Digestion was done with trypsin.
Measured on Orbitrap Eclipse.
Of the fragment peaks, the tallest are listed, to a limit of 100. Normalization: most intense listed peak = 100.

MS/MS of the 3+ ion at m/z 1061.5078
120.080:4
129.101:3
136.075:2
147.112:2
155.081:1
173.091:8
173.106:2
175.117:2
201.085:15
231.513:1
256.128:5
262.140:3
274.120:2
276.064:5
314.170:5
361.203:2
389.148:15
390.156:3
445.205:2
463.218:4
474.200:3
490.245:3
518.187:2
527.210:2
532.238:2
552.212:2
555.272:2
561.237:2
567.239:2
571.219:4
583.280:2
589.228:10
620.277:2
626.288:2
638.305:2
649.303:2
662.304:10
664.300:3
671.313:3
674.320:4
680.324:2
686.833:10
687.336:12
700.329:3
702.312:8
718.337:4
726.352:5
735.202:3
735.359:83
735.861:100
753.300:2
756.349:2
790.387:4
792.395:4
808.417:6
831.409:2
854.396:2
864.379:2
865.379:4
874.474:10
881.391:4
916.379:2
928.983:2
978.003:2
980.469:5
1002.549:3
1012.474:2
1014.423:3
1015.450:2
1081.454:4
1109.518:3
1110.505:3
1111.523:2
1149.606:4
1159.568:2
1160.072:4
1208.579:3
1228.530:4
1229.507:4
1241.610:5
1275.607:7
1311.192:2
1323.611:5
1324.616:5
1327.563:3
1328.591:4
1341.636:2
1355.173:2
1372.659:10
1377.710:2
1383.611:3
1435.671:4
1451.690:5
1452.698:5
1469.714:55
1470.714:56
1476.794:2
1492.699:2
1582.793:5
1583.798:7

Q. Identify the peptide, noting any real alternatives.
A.
1. AEIC(cam)DIYSEFVSSVIPPGGEELKGDEVDK, firm, 99%

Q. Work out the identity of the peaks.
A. 120.080 -> imm(F) | 129.101 -> y1-H2O | 136.075 -> imm(Y) | 147.112 -> y1 | 155.081 -> int(PG) | 173.091 -> a2 | 201.085 -> b2 | 262.140 -> y2 | 274.120 -> int(IC(cam)) | 276.064 -> int(C(cam)D) | 314.170 -> b3 | 361.203 -> y3 | 389.148 -> int(IC(cam)D) | 463.218 -> int(SEFV) | 474.200 -> b4 | 490.245 -> y4 | 527.210 -> int(YSEF) | 552.212 -> int(C(cam)DIY) | 561.237 -> a5 | 567.239 -> int(PPGGEE) | 571.219 -> b5-H2O | 589.228 -> b5 | 638.305 -> y12++ | 662.304 -> y6 | 674.320 -> a6 | 686.833 -> y13++ | 687.336 -> y13++ isotope | 702.312 -> b6 | 726.352 -> y14-H2O++ | 735.359 -> y14++ | 735.861 -> y14++ isotope | 790.387 -> y7 | 865.379 -> b7 | 978.003 -> y19++ | 1081.454 -> b9 | 1159.568 -> y22++ | 1160.072 -> y22++ isotope | 1228.530 -> b10 | 1275.607 -> y12 | 1327.563 -> b11 | 1355.173 -> y25++ | 1372.659 -> y13 | 1451.690 -> y14-H2O | 1452.698 -> y14-NH3 | 1469.714 -> y14 | 1470.714 -> y14 isotope | 1582.793 -> y15 | 1583.798 -> y15 isotope

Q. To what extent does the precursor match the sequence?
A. The computed m/z is 1061.5077; the error is therefore +0.1 ppm.

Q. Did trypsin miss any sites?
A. The sequence shows 1: after K23.

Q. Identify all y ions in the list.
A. y1, y2, y3, y4, y6, y7, y12, y13, y14, y15, y19, y22 and y25.

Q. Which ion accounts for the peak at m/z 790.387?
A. m/z 790.387: y7, the last 7 residues (KGDEVDK), charge 1+.